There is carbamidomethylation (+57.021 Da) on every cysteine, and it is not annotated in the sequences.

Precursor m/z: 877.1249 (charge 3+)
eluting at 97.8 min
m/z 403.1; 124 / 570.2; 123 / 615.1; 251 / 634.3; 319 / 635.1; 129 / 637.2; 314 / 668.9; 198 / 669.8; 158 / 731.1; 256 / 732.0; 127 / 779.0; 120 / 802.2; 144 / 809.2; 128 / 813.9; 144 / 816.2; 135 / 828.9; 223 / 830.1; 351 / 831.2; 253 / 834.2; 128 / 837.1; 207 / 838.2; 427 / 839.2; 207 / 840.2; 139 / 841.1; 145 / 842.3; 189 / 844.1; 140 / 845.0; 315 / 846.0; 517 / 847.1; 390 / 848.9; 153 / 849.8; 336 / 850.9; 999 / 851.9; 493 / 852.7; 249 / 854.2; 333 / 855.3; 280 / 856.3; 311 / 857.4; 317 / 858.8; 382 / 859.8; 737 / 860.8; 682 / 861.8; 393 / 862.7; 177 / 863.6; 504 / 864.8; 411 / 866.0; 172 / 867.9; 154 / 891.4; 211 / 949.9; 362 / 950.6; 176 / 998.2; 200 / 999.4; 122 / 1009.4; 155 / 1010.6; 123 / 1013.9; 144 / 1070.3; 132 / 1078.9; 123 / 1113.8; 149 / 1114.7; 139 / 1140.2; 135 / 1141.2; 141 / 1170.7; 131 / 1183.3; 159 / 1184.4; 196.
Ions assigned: 403.1 y3, 802.2 y15++, 844.1 b17++, 949.9 b19++, 1078.9 b21++, 1170.7 b23++
Hits:
  ILLLDEATSALDAGSESIVQEALDR	0.90
Monoisotopic mass: 2628.3494 Da; Error: +1.3 ppm; Bonds covered: 6 of 24; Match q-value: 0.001

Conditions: The protease here was trypsin. Precursor fragmentation: CID. Fragment tolerance: 0.5 m/z.